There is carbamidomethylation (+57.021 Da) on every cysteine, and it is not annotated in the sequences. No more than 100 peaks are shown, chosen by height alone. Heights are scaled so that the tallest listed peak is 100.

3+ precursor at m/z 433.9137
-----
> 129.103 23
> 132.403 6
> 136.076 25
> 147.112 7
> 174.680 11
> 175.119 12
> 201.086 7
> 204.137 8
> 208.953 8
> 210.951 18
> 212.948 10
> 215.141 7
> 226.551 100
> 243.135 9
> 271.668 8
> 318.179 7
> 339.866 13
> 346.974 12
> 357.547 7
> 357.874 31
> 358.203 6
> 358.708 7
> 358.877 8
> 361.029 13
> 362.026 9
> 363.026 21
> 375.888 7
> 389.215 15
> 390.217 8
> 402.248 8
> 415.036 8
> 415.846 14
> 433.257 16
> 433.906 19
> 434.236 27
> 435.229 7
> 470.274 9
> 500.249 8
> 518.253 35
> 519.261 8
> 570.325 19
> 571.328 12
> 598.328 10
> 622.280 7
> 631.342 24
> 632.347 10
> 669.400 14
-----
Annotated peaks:
129.103	y(1)-H2O
147.112	y(1)
204.137	y(2)
318.179	y(3)
389.215	y(4)
390.217	y(4) 13C
500.249	y(5)-H2O
518.253	y(5)
519.261	y(5) 13C
570.325	b(6)
571.328	b(6) 13C
631.342	y(6)
632.347	y(6) 13C
669.400	b(7)
Proposed peptide: AKAEGIVLEANGK (prob. 99%)
Mods: none | Elemental formula: C56H98N16O19 | Calculated monoisotopic mass: 1298.7194 Da | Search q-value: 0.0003 | Stretches of unproven order: A1-I6

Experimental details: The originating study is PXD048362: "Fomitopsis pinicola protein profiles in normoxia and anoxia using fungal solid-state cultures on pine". In terms of species, the sample is from Fomitopsis pinicola. The digesting enzyme was trypsin. Data were collected on Orbitrap Exploris 480.